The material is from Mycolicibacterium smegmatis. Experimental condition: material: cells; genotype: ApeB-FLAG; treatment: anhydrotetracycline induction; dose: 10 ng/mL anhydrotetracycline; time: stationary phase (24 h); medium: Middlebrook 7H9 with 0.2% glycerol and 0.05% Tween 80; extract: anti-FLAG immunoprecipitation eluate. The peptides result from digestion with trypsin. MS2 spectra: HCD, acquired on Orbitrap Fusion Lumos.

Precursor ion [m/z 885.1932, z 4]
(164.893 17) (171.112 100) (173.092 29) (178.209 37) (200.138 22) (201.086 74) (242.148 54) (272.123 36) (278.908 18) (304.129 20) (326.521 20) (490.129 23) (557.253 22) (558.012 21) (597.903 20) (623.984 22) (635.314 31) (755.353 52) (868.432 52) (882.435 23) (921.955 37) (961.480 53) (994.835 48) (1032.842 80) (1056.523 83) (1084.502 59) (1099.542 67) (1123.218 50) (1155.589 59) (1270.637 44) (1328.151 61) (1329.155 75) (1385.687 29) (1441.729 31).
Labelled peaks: 755.353 y6; 868.432 y7 +I; 1084.502 y9 +TD; 635.314 y11 2+ +GK; 1155.589 y20 2+; 1270.637 y22 2+ +MV; 1328.151 y23 2+ +D; 1441.729 y25 2+ +NI; 961.480 y25 3+; 1032.842 y27 3+ +DV; 1056.523 y28 3+ +A; 1099.542 y29 3+ +E; 1123.218 y30 3+ +A; 171.112 b2 +AV; 242.148 b3 +A; 557.253 b6 +EAD; 173.092 int AE-CO; 201.086 int AE; 272.123 int AEA
Candidate: AVAEADVNIDMVLQNISKIEDGKTDITFTC[+57.0215]AR
Certainty: 90%
Mods: carbamidomethylation on C30
Theoretical neutral mass: 3536.7491 Da
Bonds covered: 13 of 31
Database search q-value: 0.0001
Species: Mycolicibacterium smegmatis